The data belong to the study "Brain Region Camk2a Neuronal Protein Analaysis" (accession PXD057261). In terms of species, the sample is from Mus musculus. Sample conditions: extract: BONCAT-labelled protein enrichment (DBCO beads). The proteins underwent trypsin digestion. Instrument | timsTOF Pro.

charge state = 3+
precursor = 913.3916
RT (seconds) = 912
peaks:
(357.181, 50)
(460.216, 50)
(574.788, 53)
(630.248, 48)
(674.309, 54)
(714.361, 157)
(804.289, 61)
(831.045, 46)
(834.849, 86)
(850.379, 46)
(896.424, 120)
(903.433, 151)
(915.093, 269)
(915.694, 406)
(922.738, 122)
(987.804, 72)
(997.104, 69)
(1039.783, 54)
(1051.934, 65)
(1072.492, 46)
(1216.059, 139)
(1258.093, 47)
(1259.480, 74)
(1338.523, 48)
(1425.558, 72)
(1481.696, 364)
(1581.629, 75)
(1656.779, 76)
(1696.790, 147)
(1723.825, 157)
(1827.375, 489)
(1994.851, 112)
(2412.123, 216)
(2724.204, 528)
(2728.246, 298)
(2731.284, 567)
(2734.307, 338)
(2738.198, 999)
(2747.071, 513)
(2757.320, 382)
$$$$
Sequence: NDQDTW(kyn)DYTNPNLSGQGDPGSNPNK
Probability: 30%
Alternative assignments: something else, probability 70%
Neutral mass: 2737.153 Da
Assigned peaks: 357.181 is y7^2+ | 1481.696 is y15 | 1696.790 is y17 | 1581.629 is b13